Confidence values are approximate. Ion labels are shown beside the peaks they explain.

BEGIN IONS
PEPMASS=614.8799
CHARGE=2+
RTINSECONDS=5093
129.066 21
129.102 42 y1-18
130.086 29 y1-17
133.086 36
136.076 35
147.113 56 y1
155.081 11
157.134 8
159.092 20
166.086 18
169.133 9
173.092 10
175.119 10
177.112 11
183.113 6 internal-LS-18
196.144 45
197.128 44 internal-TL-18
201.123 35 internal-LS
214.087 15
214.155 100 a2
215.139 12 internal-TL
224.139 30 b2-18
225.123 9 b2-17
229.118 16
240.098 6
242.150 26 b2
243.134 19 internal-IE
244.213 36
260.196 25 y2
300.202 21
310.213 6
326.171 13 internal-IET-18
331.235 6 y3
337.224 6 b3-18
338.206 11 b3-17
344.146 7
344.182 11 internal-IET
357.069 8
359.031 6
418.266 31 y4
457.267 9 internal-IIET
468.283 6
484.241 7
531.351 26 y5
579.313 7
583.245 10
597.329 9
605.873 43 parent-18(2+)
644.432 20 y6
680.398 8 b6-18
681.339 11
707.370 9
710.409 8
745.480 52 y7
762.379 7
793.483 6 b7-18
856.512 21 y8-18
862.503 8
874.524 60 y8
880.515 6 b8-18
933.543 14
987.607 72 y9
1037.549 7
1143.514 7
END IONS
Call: QIIETLLSAIK
Estimated probability: 99%
Mods: none
Calculated monoisotopic mass: 1227.7438 Da
Error: +1.1 ppm
Bond coverage: 9 of 10
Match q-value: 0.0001
Source protein: Uncharacterized protein (EHI_007020, C4M0H5)
Residues: 318-328
Precursor neutral mass: 1227.745 Da
Residues the ladder does not order: Q1-I2

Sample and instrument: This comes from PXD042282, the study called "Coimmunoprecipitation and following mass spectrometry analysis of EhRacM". This one is from Entamoeba histolytica HM-1:IMSS. Sample conditions: strain: HM-1:IMSS; material: trophozoites; genotype: empty vector (pEhEx-HA mock); treatment: DSP crosslinking; medium: BIS medium; extract: anti-HA co-immunoprecipitation eluate. The digestion used trypsin. Acquisition instrument: Orbitrap Fusion Lumos.